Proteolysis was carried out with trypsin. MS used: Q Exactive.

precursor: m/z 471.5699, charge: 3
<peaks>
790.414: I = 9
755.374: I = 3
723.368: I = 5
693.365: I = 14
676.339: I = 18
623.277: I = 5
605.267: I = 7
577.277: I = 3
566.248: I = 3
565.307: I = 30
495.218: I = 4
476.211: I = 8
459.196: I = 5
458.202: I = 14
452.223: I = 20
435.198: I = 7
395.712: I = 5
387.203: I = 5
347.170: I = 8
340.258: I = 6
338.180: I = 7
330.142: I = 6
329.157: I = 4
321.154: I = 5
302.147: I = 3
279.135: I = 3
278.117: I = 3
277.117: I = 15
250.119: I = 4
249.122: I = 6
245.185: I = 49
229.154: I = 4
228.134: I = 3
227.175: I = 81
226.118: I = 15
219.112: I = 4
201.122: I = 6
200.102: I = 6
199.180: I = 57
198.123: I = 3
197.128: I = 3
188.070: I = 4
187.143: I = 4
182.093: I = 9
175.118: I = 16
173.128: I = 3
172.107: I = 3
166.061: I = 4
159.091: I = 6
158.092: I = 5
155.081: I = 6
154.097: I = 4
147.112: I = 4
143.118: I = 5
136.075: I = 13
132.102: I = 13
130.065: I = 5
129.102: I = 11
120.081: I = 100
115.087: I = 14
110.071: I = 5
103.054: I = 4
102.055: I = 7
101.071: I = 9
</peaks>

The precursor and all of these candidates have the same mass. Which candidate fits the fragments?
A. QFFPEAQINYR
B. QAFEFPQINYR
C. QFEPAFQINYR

The peptide is QAFEFPQINYR (B).

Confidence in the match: almost certain
Explained peaks: {"imm(F)": 120.081, "y4": 565.307, "y3": 452.223, "y5-NH3": 676.339, "y1": 175.118, "FE internal": 277.117, "PQ internal": 226.118, "y5": 693.365, "b4-H2O": 458.202, "imm(Y)": 136.075, "b2-H2O": 182.093, "y6": 790.414, "a1": 101.071, "b3": 347.170, "b4": 476.211, "imm(E)": 102.055, "y2": 338.180, "b5-H2O": 605.267, "y3-NH3": 435.198, "b3-NH3": 330.142, "FE-CO internal": 249.122, "b2": 200.102, "y2-NH3": 321.154, "y6-NH3²⁺": 387.203, "y6²⁺": 395.712, "b5": 623.277, "y1-NH3": 158.092, "AFEF internal": 495.218, "b3-H2O": 329.157, "AF internal": 219.112, "IN internal": 228.134, "a2": 172.107, "PQ-CO internal": 198.123}